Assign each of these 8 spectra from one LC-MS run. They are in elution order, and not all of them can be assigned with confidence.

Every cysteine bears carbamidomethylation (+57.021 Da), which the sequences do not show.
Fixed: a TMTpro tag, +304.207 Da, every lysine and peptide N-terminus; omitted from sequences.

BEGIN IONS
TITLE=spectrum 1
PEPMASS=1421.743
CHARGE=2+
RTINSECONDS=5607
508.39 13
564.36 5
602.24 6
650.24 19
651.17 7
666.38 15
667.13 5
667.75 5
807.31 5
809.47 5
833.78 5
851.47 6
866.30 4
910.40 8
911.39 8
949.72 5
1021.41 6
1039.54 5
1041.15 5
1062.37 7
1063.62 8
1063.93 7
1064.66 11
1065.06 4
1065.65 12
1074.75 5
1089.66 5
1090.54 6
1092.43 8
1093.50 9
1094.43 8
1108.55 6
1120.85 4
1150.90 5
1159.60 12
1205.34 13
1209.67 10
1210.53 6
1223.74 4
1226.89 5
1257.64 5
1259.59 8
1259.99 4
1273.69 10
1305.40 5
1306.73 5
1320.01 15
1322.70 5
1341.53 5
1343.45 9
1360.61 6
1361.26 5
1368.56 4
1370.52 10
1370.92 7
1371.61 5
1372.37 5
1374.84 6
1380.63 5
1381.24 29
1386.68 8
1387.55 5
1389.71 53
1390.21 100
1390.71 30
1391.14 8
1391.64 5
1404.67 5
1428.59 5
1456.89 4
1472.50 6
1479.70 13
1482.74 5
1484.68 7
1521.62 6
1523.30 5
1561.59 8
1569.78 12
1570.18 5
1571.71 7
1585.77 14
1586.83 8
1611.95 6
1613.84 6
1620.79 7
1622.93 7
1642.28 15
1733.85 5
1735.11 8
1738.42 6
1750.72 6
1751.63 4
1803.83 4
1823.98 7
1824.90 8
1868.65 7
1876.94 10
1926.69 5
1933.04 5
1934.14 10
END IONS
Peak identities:
- y2 +GK, 508.39
- y5 +TSI, 809.47
- y6 +T, 910.40
- y7 +E, 1039.54
- y9 +SM[Oxidation], 1273.69
- y10 +I, 1386.68
- b3 +MVN[Deamidated], 650.24
- b7, 1093.50
- b9 +LH, 1343.45
- b10 +I, 1456.89
- b11 +I, 1569.78
- b13 +SM[Oxidation], 1803.83
- b14 +E, 1933.04
- y11-NH3, 1482.74
- a5, 807.31
- a7, 1065.65
- b3 iso1, 651.17
- y10 iso1, 1387.55
Possible identities:
* MVN[Deamidated]GQEELHIISM[Oxidation]ETTSIGK: 0.50
* M[Oxidation]VN[Deamidated]GQEELHIISMETTSIGK: 0.25

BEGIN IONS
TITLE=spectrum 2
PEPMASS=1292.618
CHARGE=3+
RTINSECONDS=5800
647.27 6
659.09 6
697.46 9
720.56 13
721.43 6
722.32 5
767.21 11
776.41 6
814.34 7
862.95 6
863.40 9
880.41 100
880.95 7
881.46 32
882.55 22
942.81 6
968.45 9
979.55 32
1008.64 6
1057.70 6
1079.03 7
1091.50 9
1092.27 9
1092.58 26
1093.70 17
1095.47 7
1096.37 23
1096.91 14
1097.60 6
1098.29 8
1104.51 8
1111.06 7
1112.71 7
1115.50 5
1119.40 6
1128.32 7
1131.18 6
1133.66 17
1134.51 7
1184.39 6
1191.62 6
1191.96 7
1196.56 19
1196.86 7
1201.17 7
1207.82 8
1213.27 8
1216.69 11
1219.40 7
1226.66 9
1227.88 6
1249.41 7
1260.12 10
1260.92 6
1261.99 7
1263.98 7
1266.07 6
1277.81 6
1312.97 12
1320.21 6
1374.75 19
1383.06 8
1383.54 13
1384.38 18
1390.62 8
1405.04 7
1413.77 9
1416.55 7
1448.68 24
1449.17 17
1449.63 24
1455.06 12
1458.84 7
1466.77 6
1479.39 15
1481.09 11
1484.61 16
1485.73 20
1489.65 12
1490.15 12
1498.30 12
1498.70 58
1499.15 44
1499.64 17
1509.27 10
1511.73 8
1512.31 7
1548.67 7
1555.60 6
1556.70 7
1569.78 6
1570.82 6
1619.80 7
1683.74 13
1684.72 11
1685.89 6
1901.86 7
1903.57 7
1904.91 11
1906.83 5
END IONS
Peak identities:
- y4, 720.56
- y5 +C, 880.41
- y6 +V, 979.55
- y7 +L, 1092.58
- y8 +V, 1191.62
- y18(2+), 1096.91
- y20(2+) +AQ[Deamidated], 1196.56
- y24(2+), 1390.62
- y25(2+) +Q, 1455.06
- b3 +NYD, 697.46
- b6 +GDV, 968.45
- b11, 1484.61
- b12 +A, 1555.60
- b15 +Q[Deamidated]GY, 1904.91
- b25(2+), 1449.63
- b26(2+) +V, 1498.70
- y5-NH3, 863.40
- b24-H2O(2+), 1383.54
- b26-H2O(2+), 1489.65
- y4 iso1, 721.43
- y7 iso1, 1093.70
- b12 iso1, 1556.70
Possible identities:
* NYDGDVQSDSVAQ[Deamidated]GYGSLGMM[Oxidation]TSVLVCPDGK: 0.25
* NYDGDVQSDSVAQ[Deamidated]GYGSLGM[Oxidation]MTSVLVCPDGK: 0.20
* NYDGDVQ[Deamidated]SDSVAQGYGSLGM[Oxidation]MTSVLVCPDGK: 0.05
* NYDGDVQSDSVAQGYGSLGM[Oxidation]MTSVLVCPDGK via the M+1 peak: 0.05

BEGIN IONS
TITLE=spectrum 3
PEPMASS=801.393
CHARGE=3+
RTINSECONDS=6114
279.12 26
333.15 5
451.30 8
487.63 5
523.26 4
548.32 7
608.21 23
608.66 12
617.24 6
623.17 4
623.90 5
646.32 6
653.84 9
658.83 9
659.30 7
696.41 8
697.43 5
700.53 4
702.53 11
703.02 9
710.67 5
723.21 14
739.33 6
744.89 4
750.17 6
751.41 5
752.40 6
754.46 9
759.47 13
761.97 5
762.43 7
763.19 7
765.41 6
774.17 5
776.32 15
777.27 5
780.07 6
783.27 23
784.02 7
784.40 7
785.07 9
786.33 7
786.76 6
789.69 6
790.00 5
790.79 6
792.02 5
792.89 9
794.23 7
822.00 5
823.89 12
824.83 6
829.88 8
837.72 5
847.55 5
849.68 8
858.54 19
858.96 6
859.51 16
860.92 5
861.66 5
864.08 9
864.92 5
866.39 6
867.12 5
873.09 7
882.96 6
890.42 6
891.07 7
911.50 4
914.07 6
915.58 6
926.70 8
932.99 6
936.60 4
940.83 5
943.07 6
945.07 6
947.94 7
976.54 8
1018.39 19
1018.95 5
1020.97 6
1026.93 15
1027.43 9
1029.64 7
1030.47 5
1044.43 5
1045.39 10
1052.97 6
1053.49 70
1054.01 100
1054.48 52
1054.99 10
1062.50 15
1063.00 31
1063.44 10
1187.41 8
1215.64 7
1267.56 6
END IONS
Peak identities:
- y2 +PY, 279.12
- y4 +TA, 451.30
- y6 +DG, 623.17
- y11, 1187.41
- b4, 646.32
- b5 +L, 759.47
- b6 +V, 858.54
- b7 +G, 915.58
- b8 +N, 1029.64
- b9 +W, 1215.64
- b10(2+) +T, 658.83
- b16(2+), 976.54
- b17(2+) +T, 1026.93
- b18(2+) +A, 1063.00
- b18-H2O(2+), 1054.01
- b8 iso1, 1030.47
Possible identities:
* GQGVLVGNWTGDYQDGTAPY: 0.90
Cleavages seen: 11 of 19; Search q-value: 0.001

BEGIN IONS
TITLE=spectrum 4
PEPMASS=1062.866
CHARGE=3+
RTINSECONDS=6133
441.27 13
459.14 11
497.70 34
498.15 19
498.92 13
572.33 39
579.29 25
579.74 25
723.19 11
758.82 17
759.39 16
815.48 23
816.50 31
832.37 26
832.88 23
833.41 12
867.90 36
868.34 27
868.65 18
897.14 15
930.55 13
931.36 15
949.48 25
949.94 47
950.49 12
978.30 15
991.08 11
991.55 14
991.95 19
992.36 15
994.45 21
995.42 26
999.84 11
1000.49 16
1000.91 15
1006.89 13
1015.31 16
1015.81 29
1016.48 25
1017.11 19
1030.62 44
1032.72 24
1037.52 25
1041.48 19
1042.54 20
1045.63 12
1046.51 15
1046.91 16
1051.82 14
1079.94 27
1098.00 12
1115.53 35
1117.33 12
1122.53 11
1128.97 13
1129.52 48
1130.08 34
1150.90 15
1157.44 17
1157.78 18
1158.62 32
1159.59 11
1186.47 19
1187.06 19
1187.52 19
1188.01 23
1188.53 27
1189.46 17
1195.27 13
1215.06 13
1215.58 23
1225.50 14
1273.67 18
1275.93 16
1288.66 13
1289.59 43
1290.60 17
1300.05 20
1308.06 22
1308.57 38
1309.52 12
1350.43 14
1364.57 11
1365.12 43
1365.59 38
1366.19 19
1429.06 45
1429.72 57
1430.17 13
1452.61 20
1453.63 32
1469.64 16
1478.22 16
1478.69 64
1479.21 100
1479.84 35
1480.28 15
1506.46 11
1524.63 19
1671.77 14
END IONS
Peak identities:
- y4, 459.14
- y5 +L, 572.33
- y8 +GSV, 815.48
- y9 +N[Deamidated], 930.55
- y11 +EE, 1188.53
- y12 +T, 1289.59
- y13 +Y, 1452.61
- y18(2+), 1015.81
- b7, 994.45
- b7(2+), 497.70
- b8 +Y, 1157.78
- b8(2+), 579.29
- b11(2+) +PFD, 758.82
- b12(2+) +F, 832.37
- b13(2+) +A, 867.90
- b14(2+) +Y, 949.94
- b17(2+) +TEE, 1129.52
- b18(2+) +N[Deamidated], 1186.47
- b19(2+) +G, 1215.06
- b21(2+) +SV, 1308.57
- b22(2+) +L, 1365.12
- b23(2+) +Q, 1429.06
- b24(2+) +V, 1478.69
- y4-H2O, 441.27
- y10-H2O, 1041.48
- y11 iso1, 1189.46
- y12 iso1, 1290.60
Possible identities:
* HVGPEAVYPFDFAYTEEN[Deamidated]GSVLQVGR: 0.98
Cleavages seen: 14 of 25

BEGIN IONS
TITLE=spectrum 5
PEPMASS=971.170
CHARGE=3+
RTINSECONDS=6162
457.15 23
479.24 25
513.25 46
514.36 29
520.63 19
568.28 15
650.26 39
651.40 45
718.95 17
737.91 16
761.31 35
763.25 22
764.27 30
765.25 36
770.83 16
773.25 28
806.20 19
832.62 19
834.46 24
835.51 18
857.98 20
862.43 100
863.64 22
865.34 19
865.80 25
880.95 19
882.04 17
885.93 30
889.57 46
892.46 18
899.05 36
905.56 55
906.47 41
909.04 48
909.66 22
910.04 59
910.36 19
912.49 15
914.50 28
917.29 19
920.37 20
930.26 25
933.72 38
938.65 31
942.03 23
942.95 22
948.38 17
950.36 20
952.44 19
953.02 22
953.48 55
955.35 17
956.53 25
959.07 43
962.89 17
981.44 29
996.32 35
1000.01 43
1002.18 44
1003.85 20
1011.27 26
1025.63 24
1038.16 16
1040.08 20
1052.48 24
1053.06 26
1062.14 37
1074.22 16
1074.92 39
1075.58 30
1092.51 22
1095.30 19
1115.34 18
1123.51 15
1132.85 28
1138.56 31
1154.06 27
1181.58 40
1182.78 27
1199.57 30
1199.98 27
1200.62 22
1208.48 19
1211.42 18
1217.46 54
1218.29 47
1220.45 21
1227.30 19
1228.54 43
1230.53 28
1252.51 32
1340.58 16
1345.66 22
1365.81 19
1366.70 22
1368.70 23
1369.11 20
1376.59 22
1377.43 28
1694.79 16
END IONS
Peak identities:
- y5, 513.25
- y6 +H, 650.26
- y7 +L, 763.25
- y8 +A, 834.46
- y9 +A, 905.56
- y10 +F, 1052.48
- y11 +E, 1181.58
- y12 +A, 1252.51
- y13 +L, 1365.81
- y14(2+) +A, 718.95
- y19(3+), 651.40
- y21(2+) +TP, 1075.58
- b2 +SS, 479.24
- b5 +PGQ, 761.31
- b6 +T, 862.43
- b9 +PEE, 1217.46
- b11 +GA, 1345.66
- b15(2+), 865.80
- b17(2+) +EF, 1003.85
- b19(2+) +AA, 1074.92
- b21(2+) +LH, 1199.57
- b22(2+) +G, 1228.54
- b25(2+) +PAL, 1368.70
- b13-H2O(2+), 764.27
- y9 iso1, 906.47
- b9 iso1, 1218.29
Possible identities:
* SSPGQTPEEGAEALAEFAALHGPALR via the M+1 peak: 0.99
Cleavages seen: 18 of 25; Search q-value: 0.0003

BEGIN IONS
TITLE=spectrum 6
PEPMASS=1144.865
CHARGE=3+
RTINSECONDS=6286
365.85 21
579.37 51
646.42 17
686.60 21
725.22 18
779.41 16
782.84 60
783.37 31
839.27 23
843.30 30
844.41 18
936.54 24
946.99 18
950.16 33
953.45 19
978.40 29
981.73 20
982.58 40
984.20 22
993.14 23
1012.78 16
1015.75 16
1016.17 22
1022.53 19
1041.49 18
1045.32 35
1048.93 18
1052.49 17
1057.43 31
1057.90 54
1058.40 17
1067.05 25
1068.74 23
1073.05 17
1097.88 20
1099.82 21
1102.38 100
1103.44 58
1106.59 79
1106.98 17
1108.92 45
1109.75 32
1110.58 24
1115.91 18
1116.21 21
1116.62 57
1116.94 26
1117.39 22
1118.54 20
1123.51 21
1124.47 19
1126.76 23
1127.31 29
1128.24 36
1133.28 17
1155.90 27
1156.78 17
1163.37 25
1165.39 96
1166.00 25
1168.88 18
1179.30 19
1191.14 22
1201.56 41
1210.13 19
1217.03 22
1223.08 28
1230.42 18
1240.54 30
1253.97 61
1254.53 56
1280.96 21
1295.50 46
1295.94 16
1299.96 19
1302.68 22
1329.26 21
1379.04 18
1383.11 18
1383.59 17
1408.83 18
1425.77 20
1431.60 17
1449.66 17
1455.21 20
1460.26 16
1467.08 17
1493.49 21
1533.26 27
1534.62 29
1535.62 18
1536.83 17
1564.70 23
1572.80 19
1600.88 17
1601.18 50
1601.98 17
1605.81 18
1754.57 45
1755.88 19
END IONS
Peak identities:
- y7, 843.30
- y9 +SD, 1045.32
- y10 +G, 1102.38
- y11 +V, 1201.56
- y14 +SFV, 1534.62
- y16 +GY, 1754.57
- b9, 1449.66
- b9(2+), 725.22
- b10 +D, 1564.70
- b10(2+), 782.84
- b11(2+) +I, 839.27
- b14(2+) +GYS, 993.14
- b16(2+) +FV, 1116.21
- b17(2+) +V, 1165.39
- b20(2+) +GSD, 1295.50
- b25(2+), 1601.18
- b9-H2O, 1431.60
- b15-H2O(2+), 1057.43
- y7 iso1, 844.41
- y10 iso1, 1103.44
- y14 iso1, 1535.62
Possible identities:
* YHQDTQGWEDIGYSFVVGSDGYVYEGR via the M+1 peak: 0.85
Cleavages seen: 10 of 26; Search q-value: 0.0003

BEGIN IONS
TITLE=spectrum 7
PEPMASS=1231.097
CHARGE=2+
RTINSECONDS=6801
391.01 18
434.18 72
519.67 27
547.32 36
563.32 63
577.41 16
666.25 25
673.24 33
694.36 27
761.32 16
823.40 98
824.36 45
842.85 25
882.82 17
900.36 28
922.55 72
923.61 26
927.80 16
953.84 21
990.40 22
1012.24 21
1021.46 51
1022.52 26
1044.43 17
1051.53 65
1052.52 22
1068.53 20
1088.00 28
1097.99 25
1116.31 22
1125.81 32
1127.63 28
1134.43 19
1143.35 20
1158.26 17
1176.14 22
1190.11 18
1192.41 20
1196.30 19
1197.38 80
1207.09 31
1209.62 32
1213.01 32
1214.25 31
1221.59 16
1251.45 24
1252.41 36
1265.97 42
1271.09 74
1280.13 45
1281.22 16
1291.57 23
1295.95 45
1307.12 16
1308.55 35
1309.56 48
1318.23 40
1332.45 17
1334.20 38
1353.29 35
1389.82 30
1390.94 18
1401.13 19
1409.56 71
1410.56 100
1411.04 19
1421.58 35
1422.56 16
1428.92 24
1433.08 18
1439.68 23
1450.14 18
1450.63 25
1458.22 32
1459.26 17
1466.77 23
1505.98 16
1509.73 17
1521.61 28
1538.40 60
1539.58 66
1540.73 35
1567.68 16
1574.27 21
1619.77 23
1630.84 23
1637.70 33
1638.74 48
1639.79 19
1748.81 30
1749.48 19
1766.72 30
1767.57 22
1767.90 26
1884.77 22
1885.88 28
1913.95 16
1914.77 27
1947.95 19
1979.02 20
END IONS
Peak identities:
- y8, 1021.46
- y10 +TE, 1251.45
- y11 +G, 1308.55
- y12 +T, 1409.56
- y14 +VE, 1637.70
- y15 +E, 1766.72
- y16 +F, 1913.95
- b1 +E, 434.18
- b2 +L, 547.32
- b3 +F, 694.36
- b4 +E, 823.40
- b5 +V, 922.55
- b6 +E, 1051.53
- b8 +TG, 1209.62
- b10 +TE, 1439.68
- b13 +CWV, 1884.77
- y11-NH3, 1291.57
- y13-NH3, 1521.61
- p-H2O(2+), 1221.59
- b4 iso1, 824.36
- b5 iso1, 923.61
- y8 iso1, 1022.52
- b6 iso1, 1052.52
- y15 iso1, 1767.57
- b13 iso1, 1885.88
Possible identities:
* ELFEVETGTECWVTGWGR via the M+1 peak: 0.99
Cleavages seen: 10 of 17; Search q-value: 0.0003

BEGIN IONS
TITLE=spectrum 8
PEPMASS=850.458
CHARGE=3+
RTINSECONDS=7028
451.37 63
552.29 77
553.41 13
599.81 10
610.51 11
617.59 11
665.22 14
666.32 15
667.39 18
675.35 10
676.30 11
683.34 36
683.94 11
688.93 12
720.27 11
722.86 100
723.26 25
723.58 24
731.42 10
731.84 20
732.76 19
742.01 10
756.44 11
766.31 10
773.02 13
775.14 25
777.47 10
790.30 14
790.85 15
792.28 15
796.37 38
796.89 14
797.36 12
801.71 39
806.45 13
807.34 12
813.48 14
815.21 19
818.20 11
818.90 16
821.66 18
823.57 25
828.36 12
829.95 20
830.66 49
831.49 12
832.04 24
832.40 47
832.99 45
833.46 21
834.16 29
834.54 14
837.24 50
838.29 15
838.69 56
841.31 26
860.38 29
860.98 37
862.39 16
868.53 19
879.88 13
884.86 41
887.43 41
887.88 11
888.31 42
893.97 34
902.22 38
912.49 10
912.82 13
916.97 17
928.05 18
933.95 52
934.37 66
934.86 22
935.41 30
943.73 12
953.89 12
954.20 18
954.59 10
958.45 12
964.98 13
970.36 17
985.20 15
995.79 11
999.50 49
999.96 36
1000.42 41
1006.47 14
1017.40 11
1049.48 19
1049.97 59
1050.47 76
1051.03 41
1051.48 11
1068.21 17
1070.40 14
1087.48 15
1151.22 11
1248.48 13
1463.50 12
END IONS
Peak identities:
- y1 +K, 451.37
- y2 +T, 552.29
- y3 +M, 683.34
- y5 +GF, 887.43
- y6 +A, 958.45
- y7 +E, 1087.48
- y13(2+), 902.22
- b6, 1006.47
- b9(2+) +IET, 675.35
- b10(2+) +I, 731.84
- b11(2+) +E, 796.37
- b12(2+) +A, 832.40
- b13(2+) +G, 860.38
- b14(2+) +F, 934.37
- b15(2+) +M, 999.50
- b16(2+) +T, 1050.47
- b10-H2O(2+), 722.86
- y3-NH3 or b9-H2O(2+), 666.32
- y2 iso1, 553.41
Possible identities:
* ALEEVCIETIEAGFMTK: 0.90
Cleavages seen: 10 of 16; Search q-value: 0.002

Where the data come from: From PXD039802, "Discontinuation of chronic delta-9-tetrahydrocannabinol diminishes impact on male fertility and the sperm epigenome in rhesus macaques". Biological source: Macaca mulatta. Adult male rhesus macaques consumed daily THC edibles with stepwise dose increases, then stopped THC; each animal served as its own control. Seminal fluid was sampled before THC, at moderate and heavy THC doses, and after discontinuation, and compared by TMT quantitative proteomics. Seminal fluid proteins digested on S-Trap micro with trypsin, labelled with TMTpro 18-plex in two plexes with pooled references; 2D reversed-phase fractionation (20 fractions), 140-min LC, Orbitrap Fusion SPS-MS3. Conditions of this sample: run type: fraction series; material: seminal fluid; mixed conditions: pre-THC, moderate THC, heavy THC and post-discontinuation samples plus pooled reference. Protease used: trypsin. Data acquired on Orbitrap Fusion. MS2 resolution: low (0.5 m/z tolerance).